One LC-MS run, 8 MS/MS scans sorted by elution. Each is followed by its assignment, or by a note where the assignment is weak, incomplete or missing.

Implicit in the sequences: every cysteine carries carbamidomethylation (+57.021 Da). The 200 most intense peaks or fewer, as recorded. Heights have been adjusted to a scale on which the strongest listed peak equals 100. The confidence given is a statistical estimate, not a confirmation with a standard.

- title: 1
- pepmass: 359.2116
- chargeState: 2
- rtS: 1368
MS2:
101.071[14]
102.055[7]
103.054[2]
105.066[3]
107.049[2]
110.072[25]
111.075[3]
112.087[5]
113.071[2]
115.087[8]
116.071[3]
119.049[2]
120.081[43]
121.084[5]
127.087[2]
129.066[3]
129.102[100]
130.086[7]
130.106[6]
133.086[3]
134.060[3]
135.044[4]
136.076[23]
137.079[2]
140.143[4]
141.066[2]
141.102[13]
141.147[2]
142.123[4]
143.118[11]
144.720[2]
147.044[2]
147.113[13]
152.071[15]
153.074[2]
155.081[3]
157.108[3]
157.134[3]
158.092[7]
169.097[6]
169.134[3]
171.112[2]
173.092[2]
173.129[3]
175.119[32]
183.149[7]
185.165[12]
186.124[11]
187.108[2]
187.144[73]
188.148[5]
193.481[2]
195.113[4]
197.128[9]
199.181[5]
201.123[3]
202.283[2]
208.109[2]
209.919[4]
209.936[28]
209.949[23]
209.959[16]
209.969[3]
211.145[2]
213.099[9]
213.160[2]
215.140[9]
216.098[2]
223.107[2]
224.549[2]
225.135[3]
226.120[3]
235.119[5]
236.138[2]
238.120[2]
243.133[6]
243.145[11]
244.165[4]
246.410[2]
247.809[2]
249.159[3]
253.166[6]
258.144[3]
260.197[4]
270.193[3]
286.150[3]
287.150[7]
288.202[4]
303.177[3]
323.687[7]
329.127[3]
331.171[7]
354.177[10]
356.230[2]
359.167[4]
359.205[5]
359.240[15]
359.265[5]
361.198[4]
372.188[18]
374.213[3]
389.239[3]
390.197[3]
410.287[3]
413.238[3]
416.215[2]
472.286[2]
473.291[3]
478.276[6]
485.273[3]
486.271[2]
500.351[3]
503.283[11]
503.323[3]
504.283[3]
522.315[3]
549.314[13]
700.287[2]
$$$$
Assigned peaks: no ion series assigned
Sequence: no peptide assigned
Measured neutral mass: 716.409 Da

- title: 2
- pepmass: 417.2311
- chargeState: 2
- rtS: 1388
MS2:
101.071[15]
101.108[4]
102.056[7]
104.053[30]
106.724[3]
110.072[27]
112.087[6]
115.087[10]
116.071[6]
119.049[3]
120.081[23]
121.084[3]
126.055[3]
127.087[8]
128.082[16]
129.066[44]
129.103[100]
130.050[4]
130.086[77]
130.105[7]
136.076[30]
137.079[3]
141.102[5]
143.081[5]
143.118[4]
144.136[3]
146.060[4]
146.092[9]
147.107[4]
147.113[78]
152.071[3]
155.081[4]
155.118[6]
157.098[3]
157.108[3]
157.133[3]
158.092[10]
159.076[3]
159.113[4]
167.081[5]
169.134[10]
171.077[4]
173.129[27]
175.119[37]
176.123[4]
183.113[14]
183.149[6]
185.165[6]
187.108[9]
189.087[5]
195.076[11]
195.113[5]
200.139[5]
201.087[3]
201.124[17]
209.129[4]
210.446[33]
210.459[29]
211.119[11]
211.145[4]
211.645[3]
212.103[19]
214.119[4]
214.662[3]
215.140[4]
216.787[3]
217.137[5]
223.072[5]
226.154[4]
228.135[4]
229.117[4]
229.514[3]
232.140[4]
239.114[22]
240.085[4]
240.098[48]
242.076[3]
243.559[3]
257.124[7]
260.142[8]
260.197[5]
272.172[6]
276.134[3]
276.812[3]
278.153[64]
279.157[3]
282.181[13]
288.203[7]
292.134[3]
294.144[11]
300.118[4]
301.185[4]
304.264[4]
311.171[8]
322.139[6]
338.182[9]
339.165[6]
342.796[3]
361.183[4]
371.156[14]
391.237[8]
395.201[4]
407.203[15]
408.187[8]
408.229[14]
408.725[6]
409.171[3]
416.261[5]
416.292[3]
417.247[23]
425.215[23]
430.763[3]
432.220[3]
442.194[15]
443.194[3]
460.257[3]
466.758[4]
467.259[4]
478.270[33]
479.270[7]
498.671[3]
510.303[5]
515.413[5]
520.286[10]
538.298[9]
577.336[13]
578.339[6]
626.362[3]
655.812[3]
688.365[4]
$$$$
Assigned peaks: 101.071 is a1, 101.108 is K immonium, 104.053 is M immonium, 129.103 is y1-H2O, 130.086 is y1-NH3, 130.105 is y1-H2O 13C, 147.113 is y1, 239.114 is b2-H2O, 240.098 is b2-NH3, 257.124 is b2, 260.142 is y2-H2O, 278.153 is y2, 279.157 is y2 13C, 338.182 is b3-H2O, 339.165 is b3-NH3, 391.237 is y3, 408.229 is p-H2O²⁺, 425.215 is b4-H2O, 460.257 is y4-H2O, 478.270 is y4, 479.270 is y4 13C, 538.298 is b5-H2O, 577.336 is y5, 578.339 is y5 13C, 688.365 is y6-NH3
Sequence: QQVSIMK, 95%
Bond coverage: 5 of 6 | Measured neutral mass: 832.448 Da

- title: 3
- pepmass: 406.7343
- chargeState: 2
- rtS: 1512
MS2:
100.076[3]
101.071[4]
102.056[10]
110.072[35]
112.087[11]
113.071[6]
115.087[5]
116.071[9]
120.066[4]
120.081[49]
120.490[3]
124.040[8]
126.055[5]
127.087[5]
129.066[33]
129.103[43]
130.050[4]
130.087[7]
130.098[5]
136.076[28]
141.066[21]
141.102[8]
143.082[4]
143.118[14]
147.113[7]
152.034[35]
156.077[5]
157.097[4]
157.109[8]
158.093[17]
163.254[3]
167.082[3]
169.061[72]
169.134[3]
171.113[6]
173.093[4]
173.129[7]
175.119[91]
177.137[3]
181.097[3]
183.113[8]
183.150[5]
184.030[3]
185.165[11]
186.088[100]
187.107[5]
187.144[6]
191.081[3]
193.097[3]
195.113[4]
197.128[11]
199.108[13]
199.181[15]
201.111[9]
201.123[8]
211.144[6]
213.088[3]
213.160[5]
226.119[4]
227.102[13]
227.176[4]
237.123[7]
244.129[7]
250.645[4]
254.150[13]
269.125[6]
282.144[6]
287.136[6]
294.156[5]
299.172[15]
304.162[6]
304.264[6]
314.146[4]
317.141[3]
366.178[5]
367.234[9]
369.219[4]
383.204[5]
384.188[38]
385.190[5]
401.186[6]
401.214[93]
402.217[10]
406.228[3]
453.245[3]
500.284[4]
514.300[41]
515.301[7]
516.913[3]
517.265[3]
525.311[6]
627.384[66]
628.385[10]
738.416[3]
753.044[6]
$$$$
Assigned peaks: 101.071 is Q immonium, 102.056 is E immonium, 112.087 is R-NH3 immonium, 157.109 is y1-H2O, 158.093 is a2, 169.061 is b2-NH3, 175.119 is y1, 183.150 is int(LP-CO), 186.088 is b2, 199.108 is int(PE-CO), 199.181 is int(LL-CO), 211.144 is int(LP), 227.102 is int(PE), 227.176 is int(LL), 282.144 is b3-NH3, 287.136 is y2-NH3, 299.172 is b3, 304.162 is y2, 369.219 is y6-H2O²⁺, 383.204 is y3-H2O, 384.188 is y3-NH3, 385.190 is y3-NH3 13C, 401.214 is y3, 402.217 is y3 13C, 514.300 is y4, 515.301 is y4 13C, 627.384 is y5, 628.385 is y5 13C, 738.416 is y6-NH3
Sequence: GQLLPER, 85% or other, 15%
Bond coverage: 5 of 6 | Measured neutral mass: 811.454 Da

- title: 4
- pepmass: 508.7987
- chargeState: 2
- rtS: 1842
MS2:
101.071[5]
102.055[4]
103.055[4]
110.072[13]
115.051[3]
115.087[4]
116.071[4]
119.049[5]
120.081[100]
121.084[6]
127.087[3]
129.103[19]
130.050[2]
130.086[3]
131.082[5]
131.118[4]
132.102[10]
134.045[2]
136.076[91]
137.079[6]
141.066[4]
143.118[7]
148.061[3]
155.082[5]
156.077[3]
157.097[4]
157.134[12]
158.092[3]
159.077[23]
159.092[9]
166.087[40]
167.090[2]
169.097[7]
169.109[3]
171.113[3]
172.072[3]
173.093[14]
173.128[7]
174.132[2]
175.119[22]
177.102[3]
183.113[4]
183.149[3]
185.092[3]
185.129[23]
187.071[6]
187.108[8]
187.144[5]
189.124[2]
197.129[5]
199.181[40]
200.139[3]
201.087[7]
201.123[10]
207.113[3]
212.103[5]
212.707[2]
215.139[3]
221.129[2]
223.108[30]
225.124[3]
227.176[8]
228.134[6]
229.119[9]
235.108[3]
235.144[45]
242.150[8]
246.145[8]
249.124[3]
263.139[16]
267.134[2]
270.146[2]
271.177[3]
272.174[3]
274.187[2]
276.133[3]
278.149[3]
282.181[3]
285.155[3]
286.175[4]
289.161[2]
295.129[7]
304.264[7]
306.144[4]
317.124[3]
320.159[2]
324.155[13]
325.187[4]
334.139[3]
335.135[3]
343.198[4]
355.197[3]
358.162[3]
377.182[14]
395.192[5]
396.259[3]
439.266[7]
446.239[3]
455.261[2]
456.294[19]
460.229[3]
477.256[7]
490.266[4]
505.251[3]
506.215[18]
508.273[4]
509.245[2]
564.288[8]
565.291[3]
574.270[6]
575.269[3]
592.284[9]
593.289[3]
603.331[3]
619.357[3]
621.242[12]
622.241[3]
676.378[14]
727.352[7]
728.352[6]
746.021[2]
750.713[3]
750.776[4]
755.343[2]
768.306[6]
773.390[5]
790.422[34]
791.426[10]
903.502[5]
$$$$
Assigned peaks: 136.076 is Y immonium, 137.079 is Y immonium 13C, 158.092 is y1-NH3, 175.119 is y1, 199.181 is a2, 227.176 is b2, 271.177 is y2-NH3, 282.181 is int(PAI), 285.155 is int(ING), 335.135 is int(NGY), 439.266 is y4-NH3, 456.294 is y4, 619.357 is y5, 676.378 is y6, 773.390 is y7-NH3, 790.422 is y7, 791.426 is y7 13C, 903.502 is y8
Sequence: IINGYPAIR, 95%
Bond coverage: 6 of 8 | Measured neutral mass: 1015.583 Da

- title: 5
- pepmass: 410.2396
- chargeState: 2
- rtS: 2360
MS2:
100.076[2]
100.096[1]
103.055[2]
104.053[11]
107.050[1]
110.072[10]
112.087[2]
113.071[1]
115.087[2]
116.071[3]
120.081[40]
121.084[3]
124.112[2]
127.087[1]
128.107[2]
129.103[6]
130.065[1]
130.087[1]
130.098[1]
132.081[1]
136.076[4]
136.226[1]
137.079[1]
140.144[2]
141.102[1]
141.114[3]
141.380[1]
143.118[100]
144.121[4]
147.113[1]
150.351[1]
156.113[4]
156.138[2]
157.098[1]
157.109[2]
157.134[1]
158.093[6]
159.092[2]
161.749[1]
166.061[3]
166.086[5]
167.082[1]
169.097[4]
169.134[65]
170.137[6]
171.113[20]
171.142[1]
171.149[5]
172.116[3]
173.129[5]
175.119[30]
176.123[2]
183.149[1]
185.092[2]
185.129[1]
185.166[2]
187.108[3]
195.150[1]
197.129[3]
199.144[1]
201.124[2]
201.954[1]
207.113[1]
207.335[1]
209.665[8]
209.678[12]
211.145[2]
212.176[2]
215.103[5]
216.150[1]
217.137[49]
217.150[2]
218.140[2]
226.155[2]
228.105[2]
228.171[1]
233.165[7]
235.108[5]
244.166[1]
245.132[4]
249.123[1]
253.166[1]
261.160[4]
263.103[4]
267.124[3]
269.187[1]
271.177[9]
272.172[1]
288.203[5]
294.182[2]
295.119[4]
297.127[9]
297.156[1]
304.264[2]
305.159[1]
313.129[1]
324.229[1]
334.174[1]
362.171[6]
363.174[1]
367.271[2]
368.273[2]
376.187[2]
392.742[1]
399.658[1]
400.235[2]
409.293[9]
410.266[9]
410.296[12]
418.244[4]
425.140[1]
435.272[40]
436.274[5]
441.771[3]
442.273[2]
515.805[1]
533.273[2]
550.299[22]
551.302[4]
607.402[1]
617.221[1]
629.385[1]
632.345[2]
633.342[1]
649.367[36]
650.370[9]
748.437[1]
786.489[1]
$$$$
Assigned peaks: 112.087 is R-NH3 immonium, 120.081 is F immonium, 121.084 is F immonium 13C, 143.118 is a2, 144.121 is a2 13C, 157.109 is y1-H2O, 158.093 is y1-NH3, 171.113 is b2, 171.149 is int(VV-CO), 172.116 is b2 13C, 175.119 is y1, 176.123 is y1 13C, 187.108 is int(VD-CO), 199.144 is int(VV), 215.103 is int(VD), 233.165 is int(FL-CO), 235.108 is int(DF-CO), 261.160 is int(FL), 263.103 is int(DF), 271.177 is y2-NH3, 288.203 is y2, 362.171 is int(VDF), 363.174 is int(VDF) 13C, 376.187 is int(DFL), 418.244 is y3-NH3, 435.272 is y3, 436.274 is y3 13C, 533.273 is y4-NH3, 550.299 is y4, 551.302 is y4 13C, 632.345 is y5-NH3, 633.342 is y5-NH3 13C, 649.367 is y5, 650.370 is y5 13C, 748.437 is y6
Sequence: AVVDFLR, 95%
Bond coverage: 6 of 6 | Measured neutral mass: 818.465 Da

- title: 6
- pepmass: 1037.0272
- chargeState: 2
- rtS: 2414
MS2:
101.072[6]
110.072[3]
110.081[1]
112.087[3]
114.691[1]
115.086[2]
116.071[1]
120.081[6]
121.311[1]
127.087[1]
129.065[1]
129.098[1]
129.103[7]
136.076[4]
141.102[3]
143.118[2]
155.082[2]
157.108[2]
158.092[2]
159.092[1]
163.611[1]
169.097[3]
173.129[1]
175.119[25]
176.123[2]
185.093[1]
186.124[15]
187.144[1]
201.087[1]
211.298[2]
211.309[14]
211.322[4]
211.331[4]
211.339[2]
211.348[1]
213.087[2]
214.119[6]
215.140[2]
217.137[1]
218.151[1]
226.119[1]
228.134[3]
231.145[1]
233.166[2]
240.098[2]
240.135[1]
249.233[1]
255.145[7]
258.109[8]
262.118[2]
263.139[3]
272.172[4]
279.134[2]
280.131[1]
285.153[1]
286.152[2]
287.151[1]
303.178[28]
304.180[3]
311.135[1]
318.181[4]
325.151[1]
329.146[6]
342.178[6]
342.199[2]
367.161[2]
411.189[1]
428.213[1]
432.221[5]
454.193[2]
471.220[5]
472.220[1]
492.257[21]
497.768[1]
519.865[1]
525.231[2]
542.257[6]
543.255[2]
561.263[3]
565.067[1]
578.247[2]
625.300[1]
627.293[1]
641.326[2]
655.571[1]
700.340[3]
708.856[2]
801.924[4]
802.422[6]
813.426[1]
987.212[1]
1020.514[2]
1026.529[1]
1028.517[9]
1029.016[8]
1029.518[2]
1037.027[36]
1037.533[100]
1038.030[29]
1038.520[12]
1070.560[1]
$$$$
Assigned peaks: 101.072 is Q immonium, 112.087 is R-NH3 immonium, 120.081 is F immonium, 157.108 is y1-H2O, 158.092 is y1-NH3, 175.119 is y1, 176.123 is y1 13C, 186.124 is a2, 201.087 is int(EA), 214.119 is b2, 228.134 is int(VQ), 240.098 is int(QE-H2O), 258.109 is int(QE), 262.118 is int(FN), 286.152 is y2-NH3, 303.178 is y2, 304.180 is y2 13C, 311.135 is int(QEA-H2O), 325.151 is b3-NH3, 329.146 is int(QEA), 342.178 is b3, 428.213 is int(VQEA), 432.221 is y3, 454.193 is b4-NH3, 471.220 is b4, 472.220 is b4 13C, 525.231 is b5-NH3, 542.257 is b5, 543.255 is y4-H2O, 561.263 is y4, 641.326 is b6, 700.340 is y5-NH3, 801.924 is y13²⁺, 802.422 is y13²⁺ 13C, 813.426 is y6-NH3, 1026.529 is y8-NH3, 1028.517 is p-NH3²⁺, 1029.016 is p-NH3²⁺ 13C, 1029.518 is p-NH3²⁺ 13C2, 1037.027 is p²⁺
Sequence: NVQEAVNQFNVLREEQR, 99%
Bond coverage: 9 of 16 | Measured neutral mass: 2072.040 Da

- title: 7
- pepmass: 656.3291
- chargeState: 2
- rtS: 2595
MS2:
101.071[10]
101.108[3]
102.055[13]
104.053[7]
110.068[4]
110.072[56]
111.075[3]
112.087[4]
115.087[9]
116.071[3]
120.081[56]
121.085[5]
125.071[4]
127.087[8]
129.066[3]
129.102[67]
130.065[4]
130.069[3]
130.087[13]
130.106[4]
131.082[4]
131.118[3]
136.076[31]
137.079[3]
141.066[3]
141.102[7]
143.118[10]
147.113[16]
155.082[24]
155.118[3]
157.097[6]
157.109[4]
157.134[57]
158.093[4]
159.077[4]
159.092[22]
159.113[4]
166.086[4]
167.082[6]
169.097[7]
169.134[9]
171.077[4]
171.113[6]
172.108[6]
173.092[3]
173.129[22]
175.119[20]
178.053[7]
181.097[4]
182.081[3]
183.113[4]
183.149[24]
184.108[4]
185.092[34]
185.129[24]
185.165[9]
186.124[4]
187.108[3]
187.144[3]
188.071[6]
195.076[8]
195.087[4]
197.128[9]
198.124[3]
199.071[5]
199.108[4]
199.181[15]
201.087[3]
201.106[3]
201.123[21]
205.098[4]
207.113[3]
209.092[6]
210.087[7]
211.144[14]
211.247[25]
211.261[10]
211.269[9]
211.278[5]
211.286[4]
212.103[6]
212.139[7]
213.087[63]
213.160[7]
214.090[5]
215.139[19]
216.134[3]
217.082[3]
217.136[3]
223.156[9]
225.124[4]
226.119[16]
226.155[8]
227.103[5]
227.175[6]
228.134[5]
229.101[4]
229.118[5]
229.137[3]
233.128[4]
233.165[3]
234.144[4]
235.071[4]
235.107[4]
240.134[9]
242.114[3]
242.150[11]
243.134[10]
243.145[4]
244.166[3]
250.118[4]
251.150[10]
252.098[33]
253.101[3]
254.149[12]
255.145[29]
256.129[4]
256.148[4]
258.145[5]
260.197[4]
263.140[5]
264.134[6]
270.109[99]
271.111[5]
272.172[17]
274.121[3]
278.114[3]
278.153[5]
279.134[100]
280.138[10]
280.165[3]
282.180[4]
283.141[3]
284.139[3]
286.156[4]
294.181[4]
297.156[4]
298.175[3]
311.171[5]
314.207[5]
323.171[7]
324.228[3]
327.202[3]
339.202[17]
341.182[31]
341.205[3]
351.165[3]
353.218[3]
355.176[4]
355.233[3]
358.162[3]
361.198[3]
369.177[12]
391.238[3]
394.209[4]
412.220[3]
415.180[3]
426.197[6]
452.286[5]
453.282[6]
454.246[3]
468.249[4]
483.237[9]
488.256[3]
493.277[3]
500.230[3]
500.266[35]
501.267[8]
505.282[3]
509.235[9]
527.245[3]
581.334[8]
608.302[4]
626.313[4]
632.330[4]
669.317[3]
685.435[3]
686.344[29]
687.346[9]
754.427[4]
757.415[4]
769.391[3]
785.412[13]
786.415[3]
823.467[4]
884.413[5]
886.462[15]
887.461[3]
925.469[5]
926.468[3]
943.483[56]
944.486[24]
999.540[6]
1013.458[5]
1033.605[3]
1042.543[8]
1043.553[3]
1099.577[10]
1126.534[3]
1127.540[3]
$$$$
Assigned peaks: no ion series assigned
Sequence: no confident match
Measured neutral mass: 1310.644 Da

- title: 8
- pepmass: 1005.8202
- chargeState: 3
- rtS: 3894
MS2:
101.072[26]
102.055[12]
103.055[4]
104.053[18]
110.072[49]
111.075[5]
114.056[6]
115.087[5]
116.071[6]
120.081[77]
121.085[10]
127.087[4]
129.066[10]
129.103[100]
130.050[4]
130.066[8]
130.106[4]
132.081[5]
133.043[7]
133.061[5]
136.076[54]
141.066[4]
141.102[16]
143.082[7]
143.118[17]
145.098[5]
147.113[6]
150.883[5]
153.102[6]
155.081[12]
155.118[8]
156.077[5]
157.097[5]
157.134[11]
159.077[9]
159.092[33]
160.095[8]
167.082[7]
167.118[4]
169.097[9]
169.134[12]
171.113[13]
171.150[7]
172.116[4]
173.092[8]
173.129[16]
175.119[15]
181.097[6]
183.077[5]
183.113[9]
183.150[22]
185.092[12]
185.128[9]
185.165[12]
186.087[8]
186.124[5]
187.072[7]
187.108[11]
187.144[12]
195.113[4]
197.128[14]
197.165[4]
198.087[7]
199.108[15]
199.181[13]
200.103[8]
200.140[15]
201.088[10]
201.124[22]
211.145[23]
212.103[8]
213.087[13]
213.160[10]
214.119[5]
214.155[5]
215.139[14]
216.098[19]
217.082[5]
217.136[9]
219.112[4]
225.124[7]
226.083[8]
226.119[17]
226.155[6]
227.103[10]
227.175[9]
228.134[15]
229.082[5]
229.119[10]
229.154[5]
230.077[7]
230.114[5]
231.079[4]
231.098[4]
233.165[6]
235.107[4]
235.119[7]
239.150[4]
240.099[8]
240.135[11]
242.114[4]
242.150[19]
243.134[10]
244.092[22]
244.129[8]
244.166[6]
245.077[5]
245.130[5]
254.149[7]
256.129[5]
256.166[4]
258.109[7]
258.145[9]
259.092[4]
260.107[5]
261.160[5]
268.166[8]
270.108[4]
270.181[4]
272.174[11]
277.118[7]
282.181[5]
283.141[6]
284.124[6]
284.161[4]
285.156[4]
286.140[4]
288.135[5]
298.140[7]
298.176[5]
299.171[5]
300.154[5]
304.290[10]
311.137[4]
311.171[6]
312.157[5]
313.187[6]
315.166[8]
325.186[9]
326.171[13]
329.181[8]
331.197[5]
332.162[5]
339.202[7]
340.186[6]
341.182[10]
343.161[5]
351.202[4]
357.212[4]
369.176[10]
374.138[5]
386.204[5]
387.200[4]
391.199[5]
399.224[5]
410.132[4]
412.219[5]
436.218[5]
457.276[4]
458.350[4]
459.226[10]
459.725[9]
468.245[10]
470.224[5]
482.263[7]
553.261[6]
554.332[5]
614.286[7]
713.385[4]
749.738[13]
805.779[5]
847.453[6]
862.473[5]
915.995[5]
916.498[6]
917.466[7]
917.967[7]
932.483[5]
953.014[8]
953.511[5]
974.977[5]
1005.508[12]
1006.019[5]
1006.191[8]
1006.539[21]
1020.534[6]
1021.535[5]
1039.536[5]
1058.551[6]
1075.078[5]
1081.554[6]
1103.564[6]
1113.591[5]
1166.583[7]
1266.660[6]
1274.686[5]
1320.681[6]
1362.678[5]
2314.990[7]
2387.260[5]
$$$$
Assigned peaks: no ion series assigned
Sequence: unknown
Measured neutral mass: 3014.439 Da

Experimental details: Source species: Macrostomum lignano. The digestion used trypsin. Setup: Q Exactive, HCD.